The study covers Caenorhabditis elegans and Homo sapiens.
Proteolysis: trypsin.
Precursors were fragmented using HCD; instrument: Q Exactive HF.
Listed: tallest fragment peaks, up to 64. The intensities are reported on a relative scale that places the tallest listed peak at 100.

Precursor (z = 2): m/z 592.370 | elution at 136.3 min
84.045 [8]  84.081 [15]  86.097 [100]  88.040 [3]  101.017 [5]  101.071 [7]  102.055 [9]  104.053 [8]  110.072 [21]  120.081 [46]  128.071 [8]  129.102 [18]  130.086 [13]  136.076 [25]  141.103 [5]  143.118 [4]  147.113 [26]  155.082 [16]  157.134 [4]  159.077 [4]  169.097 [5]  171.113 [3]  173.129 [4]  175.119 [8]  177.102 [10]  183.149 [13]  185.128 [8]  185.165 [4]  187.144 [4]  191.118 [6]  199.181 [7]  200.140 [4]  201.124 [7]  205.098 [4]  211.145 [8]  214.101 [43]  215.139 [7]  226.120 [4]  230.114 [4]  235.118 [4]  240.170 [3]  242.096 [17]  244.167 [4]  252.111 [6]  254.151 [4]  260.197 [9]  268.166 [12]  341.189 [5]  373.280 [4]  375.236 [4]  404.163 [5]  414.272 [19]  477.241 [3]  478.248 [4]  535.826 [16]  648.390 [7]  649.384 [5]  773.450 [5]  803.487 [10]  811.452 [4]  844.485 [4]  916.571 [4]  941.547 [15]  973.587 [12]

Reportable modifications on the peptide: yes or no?
No, none.

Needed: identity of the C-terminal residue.
Lysine (K).

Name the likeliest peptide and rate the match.
LPGISETILLK
How sure: confident

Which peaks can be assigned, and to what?
imm L/I	86.10
y1	147.11
y1-H2O	129.10
y10²⁺	535.83
imm K-NH3	84.08
y1-NH3	130.09
a2	183.15
b3	268.17
y9	973.59
y7	803.49
imm E	102.06
y2	260.20
b2	211.15
imm E-H2O	84.05
y3	373.28
y8	916.57
b8	811.45
a3	240.17

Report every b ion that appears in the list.
b2, b3 and b8.